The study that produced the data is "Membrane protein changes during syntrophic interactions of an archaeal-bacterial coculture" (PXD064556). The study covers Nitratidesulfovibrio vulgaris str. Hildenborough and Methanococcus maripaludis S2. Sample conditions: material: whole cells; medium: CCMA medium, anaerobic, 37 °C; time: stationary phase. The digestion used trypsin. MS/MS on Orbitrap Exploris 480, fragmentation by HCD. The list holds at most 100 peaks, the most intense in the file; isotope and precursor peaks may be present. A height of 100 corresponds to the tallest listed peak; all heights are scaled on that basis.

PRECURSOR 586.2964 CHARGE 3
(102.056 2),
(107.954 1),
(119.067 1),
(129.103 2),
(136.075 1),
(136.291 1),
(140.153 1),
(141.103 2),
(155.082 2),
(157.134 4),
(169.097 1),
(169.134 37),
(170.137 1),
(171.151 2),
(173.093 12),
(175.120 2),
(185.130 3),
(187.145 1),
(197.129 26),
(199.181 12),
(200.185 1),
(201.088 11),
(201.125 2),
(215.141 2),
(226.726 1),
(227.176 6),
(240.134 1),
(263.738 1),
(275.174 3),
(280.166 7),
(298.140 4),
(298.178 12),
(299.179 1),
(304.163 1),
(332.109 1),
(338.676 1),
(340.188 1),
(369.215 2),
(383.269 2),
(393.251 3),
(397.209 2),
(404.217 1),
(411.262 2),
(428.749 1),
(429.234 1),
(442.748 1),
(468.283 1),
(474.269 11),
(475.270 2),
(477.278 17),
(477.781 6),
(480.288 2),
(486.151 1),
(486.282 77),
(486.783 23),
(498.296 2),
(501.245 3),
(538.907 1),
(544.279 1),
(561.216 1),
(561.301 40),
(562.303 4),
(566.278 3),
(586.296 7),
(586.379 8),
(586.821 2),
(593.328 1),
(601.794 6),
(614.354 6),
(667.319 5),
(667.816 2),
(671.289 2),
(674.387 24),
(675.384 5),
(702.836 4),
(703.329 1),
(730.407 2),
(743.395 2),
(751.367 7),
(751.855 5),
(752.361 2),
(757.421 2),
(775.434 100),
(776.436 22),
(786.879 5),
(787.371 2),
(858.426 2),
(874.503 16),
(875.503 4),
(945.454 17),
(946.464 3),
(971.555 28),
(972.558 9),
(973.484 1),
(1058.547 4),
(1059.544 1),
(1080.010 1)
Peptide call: AIAPAMAAATPDSREER
Confidence: 0.90
Formula: C72H121N23O26S | Error: +5.7 ppm | Bonds covered: 9 of 16 | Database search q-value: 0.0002 | Protein match: DUF4412 domain-containing protein (Dvul_2378, A0A0H3AAN7) | Organism: Nitratidesulfovibrio vulgaris | Observed mass: 1755.867 Da | Order taken from the database: A1-I2, A8-D12, S13-E15
Fragment ions: {"102.056": "imm(E)", "157.134": "a2", "175.120": "y1", "185.130": "b2", "304.163": "y2", "338.676": "y5^2", "501.245": "y14^3", "566.278": "y10^2", "586.296": "precursor^3", "601.794": "y11^2", "667.319": "y12^2", "667.816": "y12^2 isotope", "702.836": "y13^2", "751.367": "y14^2", "786.879": "y15^2"}
Another precursor seems to contribute: AEPVTISPTTR/2 at m/z 586.32, with b2 201.088, b3 298.140, b4 397.209, y4 474.269, y5 561.301, y6 674.387, y7 775.434, y8 874.503, y9 971.555